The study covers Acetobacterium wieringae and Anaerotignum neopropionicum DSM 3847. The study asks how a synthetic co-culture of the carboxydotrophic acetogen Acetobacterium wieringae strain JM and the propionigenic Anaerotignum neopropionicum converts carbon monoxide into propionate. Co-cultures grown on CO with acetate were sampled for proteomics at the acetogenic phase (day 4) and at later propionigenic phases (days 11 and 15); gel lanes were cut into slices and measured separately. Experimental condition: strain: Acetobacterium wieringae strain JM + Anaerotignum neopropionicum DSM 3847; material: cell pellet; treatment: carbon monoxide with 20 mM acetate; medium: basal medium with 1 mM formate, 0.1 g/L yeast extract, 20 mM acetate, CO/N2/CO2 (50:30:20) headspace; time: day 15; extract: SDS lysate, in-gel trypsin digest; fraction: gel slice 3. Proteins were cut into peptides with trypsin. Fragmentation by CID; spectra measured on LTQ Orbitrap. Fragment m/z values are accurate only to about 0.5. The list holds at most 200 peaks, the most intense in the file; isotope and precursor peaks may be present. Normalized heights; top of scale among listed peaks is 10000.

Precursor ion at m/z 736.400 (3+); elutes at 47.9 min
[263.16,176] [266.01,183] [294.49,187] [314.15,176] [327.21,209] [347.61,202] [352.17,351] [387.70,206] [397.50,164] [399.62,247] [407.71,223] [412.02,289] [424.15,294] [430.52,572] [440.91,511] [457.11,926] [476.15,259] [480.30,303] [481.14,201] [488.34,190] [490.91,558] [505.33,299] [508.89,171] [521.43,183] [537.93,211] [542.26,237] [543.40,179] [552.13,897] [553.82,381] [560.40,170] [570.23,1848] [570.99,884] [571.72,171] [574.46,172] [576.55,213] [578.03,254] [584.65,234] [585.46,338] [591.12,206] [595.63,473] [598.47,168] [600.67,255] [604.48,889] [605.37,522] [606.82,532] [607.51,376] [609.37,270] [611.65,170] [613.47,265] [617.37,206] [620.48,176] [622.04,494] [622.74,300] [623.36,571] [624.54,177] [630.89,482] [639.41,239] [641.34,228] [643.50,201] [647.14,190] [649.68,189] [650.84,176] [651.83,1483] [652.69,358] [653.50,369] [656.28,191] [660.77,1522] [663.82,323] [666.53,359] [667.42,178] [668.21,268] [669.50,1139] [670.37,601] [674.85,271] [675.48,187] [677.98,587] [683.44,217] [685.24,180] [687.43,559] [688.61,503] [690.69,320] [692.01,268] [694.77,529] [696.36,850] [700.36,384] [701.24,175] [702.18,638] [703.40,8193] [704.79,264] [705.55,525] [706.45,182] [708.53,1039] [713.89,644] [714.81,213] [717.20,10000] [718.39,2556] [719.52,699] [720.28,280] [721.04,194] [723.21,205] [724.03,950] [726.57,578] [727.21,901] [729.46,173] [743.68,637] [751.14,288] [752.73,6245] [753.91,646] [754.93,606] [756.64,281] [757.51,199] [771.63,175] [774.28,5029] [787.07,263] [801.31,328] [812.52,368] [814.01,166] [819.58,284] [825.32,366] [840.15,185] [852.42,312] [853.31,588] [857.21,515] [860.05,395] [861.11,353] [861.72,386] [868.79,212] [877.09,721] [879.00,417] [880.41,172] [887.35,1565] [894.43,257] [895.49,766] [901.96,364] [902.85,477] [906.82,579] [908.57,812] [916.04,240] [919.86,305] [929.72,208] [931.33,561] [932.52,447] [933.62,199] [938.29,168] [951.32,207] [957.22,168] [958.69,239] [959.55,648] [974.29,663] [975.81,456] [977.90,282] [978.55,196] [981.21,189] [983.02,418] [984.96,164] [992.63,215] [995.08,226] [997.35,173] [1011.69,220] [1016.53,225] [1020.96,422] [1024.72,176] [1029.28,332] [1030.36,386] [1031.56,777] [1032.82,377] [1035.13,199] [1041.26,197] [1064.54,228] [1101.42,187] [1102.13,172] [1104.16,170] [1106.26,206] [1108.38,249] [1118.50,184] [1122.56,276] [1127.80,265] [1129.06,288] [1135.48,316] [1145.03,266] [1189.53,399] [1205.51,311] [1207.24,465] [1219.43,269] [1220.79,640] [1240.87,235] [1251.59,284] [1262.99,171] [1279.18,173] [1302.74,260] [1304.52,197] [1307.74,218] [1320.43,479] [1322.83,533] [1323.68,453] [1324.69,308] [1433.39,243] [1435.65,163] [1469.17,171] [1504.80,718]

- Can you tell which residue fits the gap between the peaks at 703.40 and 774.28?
  Subtraction gives 70.88, which matches the residue mass of alanine (A) (71.04).

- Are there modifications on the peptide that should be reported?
  None to report.

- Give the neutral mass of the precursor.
  Applying (m/z − 1.00728) × 3 yields 2206.178 Da.

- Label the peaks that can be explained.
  {"703.40": "y6", "774.28": "y7", "887.35": "y8", "604.48": "b12++", "660.77": "b13++", "717.20": "b14++", "1504.80": "b15", "752.73": "b15++", "651.83": "b13-H2O++", "708.53": "b14-H2O++"}

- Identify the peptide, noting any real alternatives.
  ELAGSHGLDLITLIAPTSQDR (high)

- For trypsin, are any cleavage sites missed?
  Count: 0.

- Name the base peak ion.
  m/z 717.20: b14++, the first 14 residues (ELAGSHGLDLITLI), charge 2+.

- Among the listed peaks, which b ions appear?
  b12, b13, b14 and b15.